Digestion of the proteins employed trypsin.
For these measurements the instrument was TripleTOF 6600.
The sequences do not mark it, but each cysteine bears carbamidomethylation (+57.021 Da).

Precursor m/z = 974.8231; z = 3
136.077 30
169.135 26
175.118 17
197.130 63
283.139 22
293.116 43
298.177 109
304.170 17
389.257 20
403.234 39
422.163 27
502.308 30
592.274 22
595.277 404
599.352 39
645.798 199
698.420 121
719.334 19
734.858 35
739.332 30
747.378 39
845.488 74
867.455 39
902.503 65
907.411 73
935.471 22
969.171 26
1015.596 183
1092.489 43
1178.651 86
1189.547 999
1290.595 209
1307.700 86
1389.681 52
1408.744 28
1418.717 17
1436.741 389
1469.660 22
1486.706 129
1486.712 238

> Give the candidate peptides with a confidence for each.
KTGQALVFGIYEEPVTPGQCNMVVER
Posterior probability: 0.99

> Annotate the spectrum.
y1 +R 175.118, y3 +VE 403.234, y6 +NMV 747.378, y7 +C 907.411, y9 +GQ 1092.489, y10 +P 1189.547, y10++ 595.277, y11 +T 1290.595, y11++ 645.798, y12 +V 1389.681, y13 +P 1486.712, b6 599.352, b7 +V 698.420, b8 +F 845.488, b9 +G 902.503, b10 +I 1015.596, b11 +Y 1178.651, b12 +E 1307.700, b13 +E 1436.741, b16++ +PVT 867.455, y13-H2O++ 734.858, b13-H2O 1418.717, a13 1408.744, internal-PV-CO 169.135, internal-PV 197.130, internal-PGQ 283.139, internal-PVT 298.177, imm(Y) 136.077

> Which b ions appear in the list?
b6, b7, b8, b9, b10, b11, b12, b13 and b16.

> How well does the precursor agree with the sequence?
Referenced to the computed m/z of 974.8211, the error is +2.0 ppm.

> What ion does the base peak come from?
The annotation at m/z 1189.547 is y10, which stands for the last 10 residues (PGQCNMVVER), charge 1+.

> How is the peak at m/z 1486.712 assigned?
That peak, m/z 1486.712, is y13: the last 13 residues (PVTPGQCNMVVER), charge 1+.